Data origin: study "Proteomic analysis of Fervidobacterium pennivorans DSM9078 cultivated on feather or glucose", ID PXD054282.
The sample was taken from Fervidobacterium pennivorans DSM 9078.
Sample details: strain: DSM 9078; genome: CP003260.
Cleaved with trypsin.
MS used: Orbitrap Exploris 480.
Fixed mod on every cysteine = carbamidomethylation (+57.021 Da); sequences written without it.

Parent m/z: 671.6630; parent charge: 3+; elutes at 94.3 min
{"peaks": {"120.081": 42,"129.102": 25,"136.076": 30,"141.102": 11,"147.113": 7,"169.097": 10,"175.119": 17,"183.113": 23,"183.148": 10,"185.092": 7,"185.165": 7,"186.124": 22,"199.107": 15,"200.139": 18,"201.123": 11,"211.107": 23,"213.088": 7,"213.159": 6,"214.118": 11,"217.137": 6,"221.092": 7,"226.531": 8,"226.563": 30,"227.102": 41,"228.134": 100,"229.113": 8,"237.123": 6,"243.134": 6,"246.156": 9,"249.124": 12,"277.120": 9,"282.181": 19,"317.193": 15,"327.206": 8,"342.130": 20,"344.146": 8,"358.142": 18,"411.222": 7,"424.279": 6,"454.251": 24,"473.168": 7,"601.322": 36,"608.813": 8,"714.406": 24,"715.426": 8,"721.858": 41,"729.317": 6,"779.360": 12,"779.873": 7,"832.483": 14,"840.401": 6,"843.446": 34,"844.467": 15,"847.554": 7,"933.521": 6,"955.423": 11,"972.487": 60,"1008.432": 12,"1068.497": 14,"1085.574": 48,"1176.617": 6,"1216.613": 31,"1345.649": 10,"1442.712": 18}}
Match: LNVEDPEMLEEIFHAAR
Chance of being right: 0.99
Modified residues: none; Mass error: -0.1 ppm; Backbone bonds with an ion: 14 of 16; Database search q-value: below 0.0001; Source protein: Iron-only hydrogenase maturation protein HydG (Ferpe_0289, H9UA87); Position in protein: 57-73; Species: Fervidobacterium pennivorans; Residues the ladder does not order: L1-N2, E4-D5
Ion assignments: 120.081 imm(F) | 175.119 y1 | 185.092 internal-DP-CO | 186.124 internal-NV-CO | 199.107 internal-PE-CO | 200.139 a2 | 211.107 b2-NH3 | 213.088 internal-DP | 214.118 internal-NV | 227.102 internal-PE | 228.134 b2 | 243.134 internal-LE | 246.156 y2 | 317.193 y3 | 327.206 b3 | 342.130 internal-EDP | 344.146 internal-VED | 358.142 internal-PEM | 454.251 y4 | 473.168 internal-DPEM | 601.322 y5 | 608.813 y10++ | 714.406 y6 | 721.858 y12++ | 729.317 internal-PEMLEE | 843.446 y7 | 972.487 y8 | 1085.574 y9 | 1216.613 y10 | 1345.649 y11 | 1442.712 y12